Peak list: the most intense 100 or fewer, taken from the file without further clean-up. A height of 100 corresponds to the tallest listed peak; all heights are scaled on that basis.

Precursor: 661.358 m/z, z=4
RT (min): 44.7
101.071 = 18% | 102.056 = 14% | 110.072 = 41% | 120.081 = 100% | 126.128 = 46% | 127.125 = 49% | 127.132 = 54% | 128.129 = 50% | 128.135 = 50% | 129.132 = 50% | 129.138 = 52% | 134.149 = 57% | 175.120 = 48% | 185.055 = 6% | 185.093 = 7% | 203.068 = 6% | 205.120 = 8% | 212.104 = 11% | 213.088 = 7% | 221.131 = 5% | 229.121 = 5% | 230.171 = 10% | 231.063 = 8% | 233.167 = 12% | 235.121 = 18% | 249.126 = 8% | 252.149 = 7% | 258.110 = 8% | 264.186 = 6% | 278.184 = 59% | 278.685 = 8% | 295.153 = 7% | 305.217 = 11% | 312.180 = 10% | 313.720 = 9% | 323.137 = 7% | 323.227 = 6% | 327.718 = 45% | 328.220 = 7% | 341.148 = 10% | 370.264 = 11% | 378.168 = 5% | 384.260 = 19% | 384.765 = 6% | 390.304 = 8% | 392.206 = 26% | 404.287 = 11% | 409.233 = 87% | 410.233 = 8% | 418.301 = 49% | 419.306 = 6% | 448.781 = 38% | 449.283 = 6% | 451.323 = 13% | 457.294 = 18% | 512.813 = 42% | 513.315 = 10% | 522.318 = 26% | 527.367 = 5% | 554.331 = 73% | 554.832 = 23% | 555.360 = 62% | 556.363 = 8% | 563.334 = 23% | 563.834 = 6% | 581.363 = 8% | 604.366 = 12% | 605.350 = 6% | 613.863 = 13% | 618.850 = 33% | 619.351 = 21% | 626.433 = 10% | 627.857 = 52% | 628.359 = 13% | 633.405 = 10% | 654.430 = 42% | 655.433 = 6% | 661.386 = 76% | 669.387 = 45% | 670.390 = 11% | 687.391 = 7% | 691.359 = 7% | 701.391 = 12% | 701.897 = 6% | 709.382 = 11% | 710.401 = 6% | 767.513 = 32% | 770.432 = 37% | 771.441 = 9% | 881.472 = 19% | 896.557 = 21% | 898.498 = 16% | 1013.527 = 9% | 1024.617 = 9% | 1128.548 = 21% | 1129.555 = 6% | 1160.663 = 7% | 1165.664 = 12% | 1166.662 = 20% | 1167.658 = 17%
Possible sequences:
1. (+304.21)-IHVIEQTEFIDDQTFLPHR | 99%
Modified residues: a TMTpro tag on the N-terminus
Elemental formula: C114[13C]7H185N29[15N]2O35
Monoisotopic mass: 2641.3825 Da
From protein: Rho GTPase-activating protein 5 (Arhgap5, P97393)
Protein's organism: Mus musculus
Neutral mass: 2641.403 Da
Order not shown by the fragments: none
Annotation: y1 at 175.120 | y2 at 312.180 | y3 at 409.233 | y3++ at 205.120 | y4 at 522.318 | y5 at 669.387 | y6 at 770.432 | y7 at 898.498 | y8 at 1013.527 | y9 at 1128.548 | b1 at 418.301 | b2 at 555.360 | b2++ at 278.184 | b3 at 654.430 | b3++ at 327.718 | b4 at 767.513 | b4++ at 384.260 | b5 at 896.557 | b5++ at 448.781 | b6 at 1024.617 | b6++ at 512.813 | b7++ at 563.334 | b8++ at 627.857 | b9++ at 701.391 | y2-NH3 at 295.153 | y3-NH3 at 392.206 | y7-NH3 at 881.472 | b7-H2O++ at 554.331 | b8-H2O++ at 618.850 | a1 at 390.304 | a2 at 527.367 | a3 at 626.433 | DD-CO internal at 203.068 | TF-CO internal at 221.131 | ID internal at 229.121 | DD internal at 231.063 | PH internal at 235.121 | TF internal at 249.126 | EQ internal at 258.110 | TEF internal at 378.168 | immonium Q at 101.071 | immonium E at 102.056 | immonium H at 110.072 | immonium F at 120.081 | cleaved tag at 305.217 | tag reporter at 126.128 | tag reporter at 127.125 | tag reporter at 127.132 | tag reporter at 128.129 | tag reporter at 128.135 | tag reporter at 129.132 | tag reporter at 129.138 | tag reporter at 134.149 | b2++ iso1 at 278.685 | b3++ iso1 at 328.220 | b4++ iso1 at 384.765 | y3 iso1 at 410.233 | b1 iso1 at 419.306 | b5++ iso1 at 449.283 | b6++ iso1 at 513.315 | b7-H2O++ iso1 at 554.832 | b2 iso1 at 556.363 | b7++ iso1 at 563.834 | b8-H2O++ iso1 at 619.351 | b8++ iso1 at 628.359 | b3 iso1 at 655.433 | y5 iso1 at 670.390 | b9++ iso1 at 701.897 | y6 iso1 at 771.441 | y9 iso1 at 1129.555

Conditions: The sample was obtained from Mus musculus. Cleavage enzyme: trypsin. Instrument of acquisition: Orbitrap Fusion Lumos.